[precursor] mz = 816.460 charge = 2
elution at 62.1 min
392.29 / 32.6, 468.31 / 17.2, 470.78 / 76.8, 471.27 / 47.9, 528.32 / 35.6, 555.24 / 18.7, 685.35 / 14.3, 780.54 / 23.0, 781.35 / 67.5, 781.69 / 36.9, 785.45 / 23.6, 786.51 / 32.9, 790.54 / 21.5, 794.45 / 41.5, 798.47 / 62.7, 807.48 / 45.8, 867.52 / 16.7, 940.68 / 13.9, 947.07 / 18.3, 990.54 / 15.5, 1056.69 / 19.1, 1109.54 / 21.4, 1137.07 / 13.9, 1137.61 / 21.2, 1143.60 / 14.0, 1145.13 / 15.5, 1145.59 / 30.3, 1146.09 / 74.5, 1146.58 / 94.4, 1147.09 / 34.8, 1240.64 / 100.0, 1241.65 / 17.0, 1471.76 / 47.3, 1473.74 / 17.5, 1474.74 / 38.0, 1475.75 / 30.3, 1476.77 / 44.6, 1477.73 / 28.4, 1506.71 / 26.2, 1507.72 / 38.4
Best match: (+304.21)-SPTTFHQLALGR, probability 0.90
Mods: a TMTpro tag on the N-terminus
Chemical formula: C67[13C]7H119N19[15N]2O20
Theoretical neutral mass: 1630.9116 Da
Bond coverage: 3 of 11
Peak labels: 392.29 = b1 | 471.27 = y8++ or b2-H2O | 794.45 = y7 | 807.48 = prec-H2O++ | 1143.60 = y10 | 1240.64 = y11 | 1241.65 = y11 13C

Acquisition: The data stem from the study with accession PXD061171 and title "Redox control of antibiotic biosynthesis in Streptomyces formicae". The sample derives from Streptomyces formicae. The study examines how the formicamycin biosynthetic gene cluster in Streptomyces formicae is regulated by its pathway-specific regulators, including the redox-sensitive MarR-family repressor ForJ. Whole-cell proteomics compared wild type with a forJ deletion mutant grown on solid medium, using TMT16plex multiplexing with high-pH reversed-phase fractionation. Conditions of this sample: material: whole-cell biomass; medium: SFM agar; time: 5 days growth. Digestion protease: trypsin. Fragmentation by CID; spectra measured on Orbitrap Eclipse. Fragment m/z values are accurate only to about 0.5.